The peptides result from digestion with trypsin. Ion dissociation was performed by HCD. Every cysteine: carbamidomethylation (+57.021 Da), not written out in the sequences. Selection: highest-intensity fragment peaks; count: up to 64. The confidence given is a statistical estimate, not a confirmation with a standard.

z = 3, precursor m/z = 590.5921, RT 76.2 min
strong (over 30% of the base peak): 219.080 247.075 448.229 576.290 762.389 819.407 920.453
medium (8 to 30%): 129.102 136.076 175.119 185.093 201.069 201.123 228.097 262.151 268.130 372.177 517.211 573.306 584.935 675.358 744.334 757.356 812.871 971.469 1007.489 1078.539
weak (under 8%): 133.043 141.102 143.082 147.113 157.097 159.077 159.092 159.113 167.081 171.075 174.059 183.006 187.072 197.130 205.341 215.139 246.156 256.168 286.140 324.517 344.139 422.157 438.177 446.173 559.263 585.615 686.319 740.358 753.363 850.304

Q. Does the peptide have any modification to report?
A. None.

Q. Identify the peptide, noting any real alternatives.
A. MDPSTCASTGSVQWSR
Probability: 0.99
Other contenders: none found

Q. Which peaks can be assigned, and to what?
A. {"imm. C(cam)": 133.043, "int(PS-CO)": 157.097, "int(AS)": 159.077, "imm. W": 159.092, "int(PS-H2O)": 167.081, "y(1)": 175.119, "int(PS)": 185.093, "a(2)": 219.080, "b(2)": 247.075, "y(2)": 262.151, "int(PST-H2O)": 268.130, "int(PST)": 286.140, "int(PSTC)": 446.173, "y(3)": 448.229, "int(PSTCA)": 517.211, "y(4)-NH3": 559.263, "y(4)": 576.290, "y(5)": 675.358, "y(6)": 762.389, "y(7)": 819.407, "b(8)": 850.304, "y(8)": 920.453, "y(9)": 1007.489, "y(10)": 1078.539}

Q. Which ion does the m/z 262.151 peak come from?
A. For m/z 262.151, the assignment is y(2): the last 2 residues (SR), charge 1+.

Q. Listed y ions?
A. y1, y2, y3, y4, y5, y6, y7, y8, y9 and y10.

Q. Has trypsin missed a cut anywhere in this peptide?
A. It has none.

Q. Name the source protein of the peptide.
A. Disintegrin and metalloproteinase domain-containing protein 10 (ADAM10, O14672), residues 602 to 617.